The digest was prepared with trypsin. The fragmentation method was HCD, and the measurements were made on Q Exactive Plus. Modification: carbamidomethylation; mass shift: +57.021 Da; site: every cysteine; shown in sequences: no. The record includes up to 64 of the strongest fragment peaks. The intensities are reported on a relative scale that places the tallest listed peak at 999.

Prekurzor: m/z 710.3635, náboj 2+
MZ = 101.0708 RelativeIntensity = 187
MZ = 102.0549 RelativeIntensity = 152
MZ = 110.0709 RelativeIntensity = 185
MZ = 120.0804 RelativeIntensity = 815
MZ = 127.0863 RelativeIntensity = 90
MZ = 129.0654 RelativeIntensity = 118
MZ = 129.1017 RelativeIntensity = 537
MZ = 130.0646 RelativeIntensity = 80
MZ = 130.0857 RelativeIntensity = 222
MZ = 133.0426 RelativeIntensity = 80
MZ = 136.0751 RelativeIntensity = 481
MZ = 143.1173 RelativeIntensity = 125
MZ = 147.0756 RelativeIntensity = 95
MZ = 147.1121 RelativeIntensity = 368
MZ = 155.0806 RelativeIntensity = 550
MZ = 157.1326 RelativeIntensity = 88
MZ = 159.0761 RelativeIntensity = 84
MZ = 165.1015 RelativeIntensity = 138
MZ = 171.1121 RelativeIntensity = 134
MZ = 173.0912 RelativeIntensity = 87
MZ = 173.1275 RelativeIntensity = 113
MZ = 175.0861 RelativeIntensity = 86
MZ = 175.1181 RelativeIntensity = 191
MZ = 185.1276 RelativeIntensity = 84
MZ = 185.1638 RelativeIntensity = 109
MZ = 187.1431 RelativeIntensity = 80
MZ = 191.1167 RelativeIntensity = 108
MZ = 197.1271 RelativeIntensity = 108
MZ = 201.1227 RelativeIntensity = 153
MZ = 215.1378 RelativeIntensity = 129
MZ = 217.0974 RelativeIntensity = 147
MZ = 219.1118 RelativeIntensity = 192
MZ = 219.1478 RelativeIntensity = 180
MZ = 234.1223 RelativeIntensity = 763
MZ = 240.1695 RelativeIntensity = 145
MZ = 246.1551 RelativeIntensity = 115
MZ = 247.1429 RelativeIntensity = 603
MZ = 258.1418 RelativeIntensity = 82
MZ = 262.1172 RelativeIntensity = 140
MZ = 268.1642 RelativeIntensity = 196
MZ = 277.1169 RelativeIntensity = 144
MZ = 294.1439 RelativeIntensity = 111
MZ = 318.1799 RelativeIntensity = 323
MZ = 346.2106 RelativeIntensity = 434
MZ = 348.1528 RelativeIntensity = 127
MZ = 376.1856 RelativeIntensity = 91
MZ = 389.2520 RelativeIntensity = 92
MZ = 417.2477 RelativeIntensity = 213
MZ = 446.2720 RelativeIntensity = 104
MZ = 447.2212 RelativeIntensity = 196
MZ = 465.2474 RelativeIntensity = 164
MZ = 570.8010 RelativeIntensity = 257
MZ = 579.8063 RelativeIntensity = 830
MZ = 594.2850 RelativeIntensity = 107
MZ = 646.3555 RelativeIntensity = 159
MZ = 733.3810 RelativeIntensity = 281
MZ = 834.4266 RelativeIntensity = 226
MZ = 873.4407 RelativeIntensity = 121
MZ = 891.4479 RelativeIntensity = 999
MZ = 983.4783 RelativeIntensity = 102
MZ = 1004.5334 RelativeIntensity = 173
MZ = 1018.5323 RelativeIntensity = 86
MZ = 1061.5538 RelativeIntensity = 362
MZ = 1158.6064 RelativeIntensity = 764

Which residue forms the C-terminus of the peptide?
Arginine [R].

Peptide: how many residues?
14 residues.

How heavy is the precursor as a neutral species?
The value is 1418.712 Da, the product of (m/z − 1.00728) and 2.

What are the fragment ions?
175.12 → y1 +R
246.16 → y2 +A
446.27 → y4 +SL
646.36 → y6 +AE
733.38 → y7 +S
834.43 → y8 +T
891.45 → y9 +G
1004.53 → y10 +I
1061.55 → y11 +G
1158.61 → y12 +P
579.81 → y12++
262.12 → b2 +NF
873.44 → y9-H2O
570.80 → y12-H2O++
234.12 → a2
127.09 → internal PG-CO
143.12 → internal GI-CO
155.08 → internal PG
157.13 → internal LA-CO
159.08 → internal GT
171.11 → internal GI
173.13 → internal SL-CO
185.13 → internal LA
201.12 → internal SL
268.16 → internal PGI
102.05 → imm E
120.08 → imm F

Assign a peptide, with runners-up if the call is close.
NFPGIGTSAESLAR (0.99)

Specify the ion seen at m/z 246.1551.
At m/z 246.1551: y2, corresponding to the last 2 residues (AR), charge 1+.

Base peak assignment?
The m/z 891.4479 peak is y9, meaning the last 9 residues (GTSAESLAR), charge 1+.